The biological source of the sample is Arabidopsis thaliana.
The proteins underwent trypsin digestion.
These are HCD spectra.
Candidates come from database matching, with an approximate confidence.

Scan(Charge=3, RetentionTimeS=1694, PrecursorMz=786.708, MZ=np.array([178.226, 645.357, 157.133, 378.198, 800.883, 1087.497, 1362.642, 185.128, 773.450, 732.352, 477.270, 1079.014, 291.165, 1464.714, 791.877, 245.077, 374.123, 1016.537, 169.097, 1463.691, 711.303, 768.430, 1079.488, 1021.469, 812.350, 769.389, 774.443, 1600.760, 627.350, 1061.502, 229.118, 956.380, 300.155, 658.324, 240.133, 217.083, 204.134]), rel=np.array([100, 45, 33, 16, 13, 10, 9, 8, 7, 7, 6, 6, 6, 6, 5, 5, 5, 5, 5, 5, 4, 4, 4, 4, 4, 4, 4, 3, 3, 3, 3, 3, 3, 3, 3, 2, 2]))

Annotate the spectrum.
157.133: a2, 169.097: internal PA, 185.128: b2, 204.134: y2, 217.083: internal ES, 229.118: internal ID, 245.077: internal DE, 291.165: y3, 300.155: b3, 378.198: y4, 477.270: y5, 627.350: y7-H2O, 645.357: y7, 732.352: y15++, 773.450: y8, 791.877: y16-H2O++, 800.883: y16++, 1016.537: y10, 1021.469: y20-NH3++, 1087.497: y21++, 1362.642: y14, 1463.691: y15, 1600.760: y16

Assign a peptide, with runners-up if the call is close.
AIDEESLHTSSGDNEKPAVSSGK
Match probability: 99%